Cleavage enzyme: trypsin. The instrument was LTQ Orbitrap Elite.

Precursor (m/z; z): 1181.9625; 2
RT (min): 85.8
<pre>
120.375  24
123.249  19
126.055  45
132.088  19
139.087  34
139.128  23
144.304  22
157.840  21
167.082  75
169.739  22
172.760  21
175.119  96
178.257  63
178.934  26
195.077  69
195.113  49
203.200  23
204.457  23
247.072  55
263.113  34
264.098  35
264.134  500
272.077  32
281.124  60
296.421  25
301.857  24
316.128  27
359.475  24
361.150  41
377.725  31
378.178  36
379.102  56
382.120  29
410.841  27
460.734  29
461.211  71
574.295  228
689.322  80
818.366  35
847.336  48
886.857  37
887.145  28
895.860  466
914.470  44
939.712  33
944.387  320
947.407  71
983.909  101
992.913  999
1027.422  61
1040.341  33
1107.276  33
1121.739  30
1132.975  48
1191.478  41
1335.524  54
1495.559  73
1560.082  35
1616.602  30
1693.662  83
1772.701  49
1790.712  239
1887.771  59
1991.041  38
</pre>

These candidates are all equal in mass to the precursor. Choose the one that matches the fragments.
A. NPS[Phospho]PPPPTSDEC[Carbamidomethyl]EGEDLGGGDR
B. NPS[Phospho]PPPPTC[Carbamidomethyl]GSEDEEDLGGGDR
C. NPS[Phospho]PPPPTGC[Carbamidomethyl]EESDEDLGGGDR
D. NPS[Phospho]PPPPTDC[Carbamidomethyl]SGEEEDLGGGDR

B

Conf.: secure, 99%
Explained peaks: 175.119 is y1+ +R; 461.211 is y5+; 574.295 is y6+ +L; 689.322 is y7+ +D; 818.366 is y8+ +E; 947.407 is y9+ +E; 1191.478 is y11+ +ED; 1335.524 is y13+ +GS; 1495.559 is y14+ +C[Carbamidomethyl]; 1693.662 is y16+ +PT; 847.336 is y16++; 1790.712 is y17+ +P; 895.860 is y17++; 1887.771 is y18+ +P; 944.387 is y18++; 992.913 is y19++ +P; 379.102 is b3+ +NPS[Phospho]; 1772.701 is y17-H2O+; 886.857 is y17-H2O++; 983.909 is y19-H2O++; 1027.422 is y20-H3PO4++; 195.077 is b2-NH3+; 281.124 is b3-H3PO4+; 378.178 is b4-H3PO4+; 1132.975 is precursor-H3PO4++; 195.113 is int PP